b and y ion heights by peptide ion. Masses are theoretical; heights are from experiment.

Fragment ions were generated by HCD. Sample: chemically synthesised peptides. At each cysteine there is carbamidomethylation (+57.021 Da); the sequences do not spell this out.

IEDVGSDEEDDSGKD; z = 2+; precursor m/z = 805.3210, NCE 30
243.134 569 b2
262.140 70 y2
319.161 90 y3
358.161 999 b3
406.193 190 y4
457.229 70 b4
514.251 20 b5
521.220 130 y5
577.210 20 y11++
601.283 20 b6
626.744 40 y12++
636.247 140 y6
716.310 10 b7
765.290 110 y7
894.332 130 y8
1009.359 150 y9
1096.391 230 y10
1153.413 949 y11
1252.481 210 y12
1367.508 370 y13
1496.551 70 y14

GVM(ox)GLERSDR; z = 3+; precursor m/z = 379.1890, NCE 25
157.097 110 b2
175.119 50 y1
267.143 20 y4++
304.133 20 b3
331.664 20 y5++
388.206 10 y6++
416.717 420 y7++
481.224 20 b9++
490.235 999 y8++

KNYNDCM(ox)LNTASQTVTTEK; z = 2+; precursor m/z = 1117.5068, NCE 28
147.113 70 y1
243.145 50 b2
276.155 100 y2
377.203 450 y3
406.208 100 b3
478.251 999 y4
520.251 70 b4
577.319 380 y5
635.278 719 b5
678.367 330 y6
795.309 80 b6
806.425 70 y7
829.351 60 b14++
893.457 579 y8
964.495 320 y9
1044.454 70 b18++
1053.459 210 y18++
1055.428 260 b8
1065.542 320 y10
1169.471 250 b9
1179.585 350 y11
1292.669 100 y12
1341.556 80 b11
1599.735 90 y14

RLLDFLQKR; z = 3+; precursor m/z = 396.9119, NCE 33
175.119 699 y1
270.192 210 b2
272.682 110 y4++
303.214 200 y2
346.216 50 y5++
383.277 150 b3
431.272 609 y3
498.303 999 b4
544.357 450 y4
645.372 420 b5
691.425 100 y5
806.452 40 y6

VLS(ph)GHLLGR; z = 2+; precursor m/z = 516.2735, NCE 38
175.119 170 y1
213.160 90 b2
232.140 330 y2
298.187 280 y5++
326.698 70 y6++
345.224 649 y3
380.158 10 b3
410.197 20 y7++
458.309 999 y4
574.238 20 b5
595.367 360 y5
652.389 310 y6
819.387 40 y7

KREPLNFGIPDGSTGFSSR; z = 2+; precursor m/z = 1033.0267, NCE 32
175.119 130 y1
285.203 70 b2
414.246 140 b3
553.273 30 y5
654.321 30 y6
738.426 40 b6
798.374 999 y8
885.494 40 b7
942.516 60 b8
945.971 30 b18++
968.979 70 y18++
1010.454 250 y10
1055.600 150 b9
1123.538 30 y11
1180.559 90 y12
1267.679 679 b11
1327.628 60 y13
1441.671 40 y14
1780.850 50 y17

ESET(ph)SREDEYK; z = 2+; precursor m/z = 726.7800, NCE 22
147.113 190 y1
310.176 999 y2
439.219 360 y3
527.138 140 b4
554.246 140 y4
653.727 150 b10++
662.259 410 y10++
839.389 120 y6
926.421 450 y7
1014.341 110 b8
1143.384 380 b9

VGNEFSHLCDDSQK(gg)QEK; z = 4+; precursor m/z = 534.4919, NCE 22
147.113 30 y1
157.097 110 b2
271.140 20 b3
276.155 30 y2
323.680 10 y4++
387.709 10 y5++
400.183 20 b4
404.214 40 y3
431.225 100 y6++
488.738 40 y7++
501.228 10 y11+++
530.239 300 y12+++
577.918 30 b14+++
579.262 60 y13+++
580.245 40 b10++
620.604 10 b15+++
622.276 70 y14+++
626.267 30 y9++
637.759 100 b11++
646.352 90 y4
660.290 420 y15+++
663.618 20 b16+++
679.297 999 y16+++
681.275 20 b12++
682.809 20 y10++
751.339 10 y11++
774.410 20 y5
794.855 40 y12++
861.442 10 y6
868.389 80 y13++
932.910 30 y14++

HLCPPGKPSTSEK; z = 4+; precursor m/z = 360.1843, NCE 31
147.113 300 y1
206.094 50 b3++
251.150 490 b2
276.155 80 y2
324.664 80 y6++
363.187 190 y3
388.711 50 y7++
411.181 659 b3
417.222 50 y8++
464.235 110 y4
465.748 490 y9++
508.234 60 b4
514.275 50 y10++
551.267 130 y5
648.320 999 y6
662.308 60 b6
776.415 60 y7
833.436 220 y8
930.489 40 y9

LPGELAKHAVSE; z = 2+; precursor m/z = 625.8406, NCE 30
148.060 30 y1
211.144 80 b2
235.092 200 y2
268.166 20 b3
334.161 30 y3
397.208 140 b4
405.198 20 y4
459.264 100 b9++
492.261 10 y9++
508.798 340 b10++
510.292 40 b5
520.772 60 y10++
542.257 70 y5
552.314 120 b11++
569.299 999 y11++
581.329 20 b6
670.352 40 y6
709.424 20 b7
741.389 70 y7
854.473 60 y8
917.520 30 b9
983.516 20 y9
1016.589 40 b10
1040.537 120 y10
1137.590 40 y11